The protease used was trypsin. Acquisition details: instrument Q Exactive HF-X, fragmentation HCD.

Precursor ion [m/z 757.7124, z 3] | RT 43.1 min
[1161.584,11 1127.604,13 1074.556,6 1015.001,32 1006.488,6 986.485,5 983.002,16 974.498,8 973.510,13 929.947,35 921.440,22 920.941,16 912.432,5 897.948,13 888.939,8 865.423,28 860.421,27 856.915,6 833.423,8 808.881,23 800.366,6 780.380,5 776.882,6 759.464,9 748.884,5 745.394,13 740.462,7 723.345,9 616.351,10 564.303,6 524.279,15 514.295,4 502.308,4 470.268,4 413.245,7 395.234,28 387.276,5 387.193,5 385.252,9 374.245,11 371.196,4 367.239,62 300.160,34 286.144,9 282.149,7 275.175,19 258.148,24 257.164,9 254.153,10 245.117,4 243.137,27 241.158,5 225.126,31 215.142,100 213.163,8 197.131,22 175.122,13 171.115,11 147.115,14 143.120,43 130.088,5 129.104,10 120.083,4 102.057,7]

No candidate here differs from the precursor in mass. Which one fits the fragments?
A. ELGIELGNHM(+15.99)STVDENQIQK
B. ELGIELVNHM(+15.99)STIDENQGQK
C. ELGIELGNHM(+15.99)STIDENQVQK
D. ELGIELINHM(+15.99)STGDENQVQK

Answer C: ELGIELGNHM(+15.99)STIDENQVQK.

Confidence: firm
Annotation:
  102.057 a1+
  129.104 y1-H2O+
  130.088 y1-NH3+
  143.120 LG-CO internal
  147.115 y1+
  171.115 LG internal
  215.142 a2+
  225.126 b2-H2O+
  243.137 b2+
  257.164 y2-H2O+
  258.148 y2-NH3+
  275.175 y2+
  282.149 b3-H2O+
  300.160 b3+
  374.245 y3+
  385.252 a4+
  395.234 b4-H2O+
  413.245 b4+
  502.308 y4+
  524.279 b5-H2O+
  616.351 y5+
  723.345 y12++
  745.394 y6+
  776.882 y14-CH4SO++
  800.366 y14-NH3++
  808.881 y14++
  833.423 y15-CH4SO++
  856.915 y15-NH3++
  860.421 y7+
  865.423 y15++
  897.948 y16-CH4SO++
  920.941 y16-H2O++
  921.440 y16-NH3++
  929.947 y16++
  973.510 y8+
  983.002 y18-CH4SO++
  986.485 y17++
  1006.488 y18-NH3++
  1015.001 y18++
  1074.556 y9+
  1161.584 y10+